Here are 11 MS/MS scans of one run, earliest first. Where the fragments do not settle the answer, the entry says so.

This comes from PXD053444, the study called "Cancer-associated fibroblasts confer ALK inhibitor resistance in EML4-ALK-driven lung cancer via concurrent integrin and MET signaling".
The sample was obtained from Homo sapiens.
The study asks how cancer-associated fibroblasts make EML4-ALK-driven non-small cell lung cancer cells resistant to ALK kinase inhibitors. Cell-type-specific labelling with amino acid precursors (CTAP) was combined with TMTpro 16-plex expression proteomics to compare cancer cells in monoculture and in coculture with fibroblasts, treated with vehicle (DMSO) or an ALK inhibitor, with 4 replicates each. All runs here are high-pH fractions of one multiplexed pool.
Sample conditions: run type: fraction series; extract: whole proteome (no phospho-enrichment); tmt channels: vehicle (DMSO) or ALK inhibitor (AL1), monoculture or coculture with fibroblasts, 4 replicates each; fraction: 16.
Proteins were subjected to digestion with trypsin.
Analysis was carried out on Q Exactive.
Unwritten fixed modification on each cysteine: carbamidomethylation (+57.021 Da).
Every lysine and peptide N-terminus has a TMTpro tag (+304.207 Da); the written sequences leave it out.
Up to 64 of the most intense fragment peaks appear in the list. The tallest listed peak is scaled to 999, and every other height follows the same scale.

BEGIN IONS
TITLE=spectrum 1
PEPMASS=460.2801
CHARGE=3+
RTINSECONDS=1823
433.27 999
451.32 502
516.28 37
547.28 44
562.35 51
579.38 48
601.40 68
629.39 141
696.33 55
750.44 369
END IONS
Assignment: QPVGGGQK 80%
Observed mass: 1377.818 Da
Assignments:
- b1, 433.27
- y1, 451.32
- y2-NH3, 562.35
- y2, 579.38
- a3, 601.40
- b3, 629.39
- y5, 750.44

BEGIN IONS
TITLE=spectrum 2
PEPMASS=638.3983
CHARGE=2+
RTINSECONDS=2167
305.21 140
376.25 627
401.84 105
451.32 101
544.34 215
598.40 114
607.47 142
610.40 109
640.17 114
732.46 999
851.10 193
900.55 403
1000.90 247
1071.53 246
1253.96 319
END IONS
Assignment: APAPPSK 60%
Observed mass: 1274.782 Da
Assignments:
- intact tag, 305.21
- b1, 376.25
- y1, 451.32
- b3, 544.34
- y4, 732.46
- y6, 900.55

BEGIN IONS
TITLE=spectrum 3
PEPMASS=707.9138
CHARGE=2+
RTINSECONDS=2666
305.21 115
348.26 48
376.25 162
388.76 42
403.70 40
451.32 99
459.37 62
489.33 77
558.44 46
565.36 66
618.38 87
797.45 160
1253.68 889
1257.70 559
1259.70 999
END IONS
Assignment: ALETMNK 90%
Intensity explained: 24%
Cleavages seen: 5 of 6
Observed mass: 1413.813 Da
Assignments:
- intact tag, 305.21
- a1, 348.26
- b1, 376.25
- y1, 451.32
- b2, 489.33
- y2, 565.36
- b3, 618.38
- y4, 797.45

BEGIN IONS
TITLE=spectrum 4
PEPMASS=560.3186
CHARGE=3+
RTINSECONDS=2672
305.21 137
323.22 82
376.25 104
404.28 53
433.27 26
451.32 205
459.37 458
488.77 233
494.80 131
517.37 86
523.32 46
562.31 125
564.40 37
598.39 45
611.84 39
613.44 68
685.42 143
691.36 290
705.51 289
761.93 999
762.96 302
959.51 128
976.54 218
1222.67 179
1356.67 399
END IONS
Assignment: AGEEFRSFK 98%
Intensity explained: 25%
Cleavages seen: 7 of 8
Observed mass: 1677.934 Da
Assignments:
- intact tag, 305.21
- b1, 376.25
- b2, 433.27
- y1, 451.32
- y5²⁺, 494.80
- b3, 562.31
- y2, 598.39
- y3, 685.42
- b4, 691.36

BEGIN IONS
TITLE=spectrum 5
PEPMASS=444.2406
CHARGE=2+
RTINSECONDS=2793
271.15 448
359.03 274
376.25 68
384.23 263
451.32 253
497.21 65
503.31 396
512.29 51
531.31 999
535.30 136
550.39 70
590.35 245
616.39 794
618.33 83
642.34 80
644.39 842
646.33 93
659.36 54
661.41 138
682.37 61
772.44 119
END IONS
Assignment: unknown
Observed mass: 886.467 Da

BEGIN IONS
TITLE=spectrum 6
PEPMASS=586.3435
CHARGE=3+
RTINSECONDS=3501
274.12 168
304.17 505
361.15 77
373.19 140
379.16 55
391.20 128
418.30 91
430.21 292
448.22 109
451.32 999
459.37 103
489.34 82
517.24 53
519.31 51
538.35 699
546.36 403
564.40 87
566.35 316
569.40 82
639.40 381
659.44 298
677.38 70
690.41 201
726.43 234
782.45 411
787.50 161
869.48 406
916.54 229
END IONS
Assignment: LAGIQEFQDK 95%
Intensity explained: 39%
Cleavages seen: 8 of 9
Observed mass: 1756.009 Da
Assignments:
- b1, 418.30
- y1, 451.32
- b2, 489.34
- b3, 546.36
- y2, 566.35
- b4, 659.44
- y3-NH3, 677.38
- b5, 787.50
- b6, 916.54

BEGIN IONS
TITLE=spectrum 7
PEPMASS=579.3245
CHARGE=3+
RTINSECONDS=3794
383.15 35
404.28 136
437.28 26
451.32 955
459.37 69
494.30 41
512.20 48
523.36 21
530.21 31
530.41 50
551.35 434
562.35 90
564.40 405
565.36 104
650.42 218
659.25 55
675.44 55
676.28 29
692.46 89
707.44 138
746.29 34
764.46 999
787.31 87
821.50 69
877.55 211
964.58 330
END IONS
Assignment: unidentified
Observed mass: 1734.952 Da

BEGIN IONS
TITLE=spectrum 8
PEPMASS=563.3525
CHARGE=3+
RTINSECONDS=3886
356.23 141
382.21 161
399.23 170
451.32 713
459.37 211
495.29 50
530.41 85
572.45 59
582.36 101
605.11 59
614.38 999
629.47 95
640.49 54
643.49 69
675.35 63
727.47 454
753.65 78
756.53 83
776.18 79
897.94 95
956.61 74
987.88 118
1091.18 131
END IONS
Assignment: none found
Observed mass: 1687.036 Da

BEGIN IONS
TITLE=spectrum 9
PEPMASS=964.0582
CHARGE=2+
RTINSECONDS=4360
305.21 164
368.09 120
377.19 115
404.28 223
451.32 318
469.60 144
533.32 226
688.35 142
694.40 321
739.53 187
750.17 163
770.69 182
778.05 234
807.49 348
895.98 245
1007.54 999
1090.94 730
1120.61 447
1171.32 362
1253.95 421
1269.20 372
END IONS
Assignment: VEMTLEILNEK 99%
Intensity explained: 47%
Cleavages seen: 6 of 10
Observed mass: 1926.102 Da
Assignments:
- intact tag, 305.21
- b1, 404.28
- y1, 451.32
- b2, 533.32
- y3, 694.40
- y4, 807.49
- b6, 1007.54
- b7, 1120.61

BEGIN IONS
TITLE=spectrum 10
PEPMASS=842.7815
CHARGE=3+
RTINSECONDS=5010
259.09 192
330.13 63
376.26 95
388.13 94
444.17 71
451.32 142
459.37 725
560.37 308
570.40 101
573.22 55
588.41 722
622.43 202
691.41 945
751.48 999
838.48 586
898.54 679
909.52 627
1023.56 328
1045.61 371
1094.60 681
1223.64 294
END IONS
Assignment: unidentified
Observed mass: 2525.323 Da

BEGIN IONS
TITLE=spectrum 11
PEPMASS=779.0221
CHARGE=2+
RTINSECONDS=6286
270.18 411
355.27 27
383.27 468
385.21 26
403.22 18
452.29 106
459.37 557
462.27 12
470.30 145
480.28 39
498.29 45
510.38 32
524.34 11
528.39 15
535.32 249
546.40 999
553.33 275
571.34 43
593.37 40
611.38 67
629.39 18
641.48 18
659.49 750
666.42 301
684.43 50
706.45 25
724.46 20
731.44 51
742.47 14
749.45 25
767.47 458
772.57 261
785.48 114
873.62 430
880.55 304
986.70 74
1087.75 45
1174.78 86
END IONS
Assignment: not identified
Observed mass: 1556.030 Da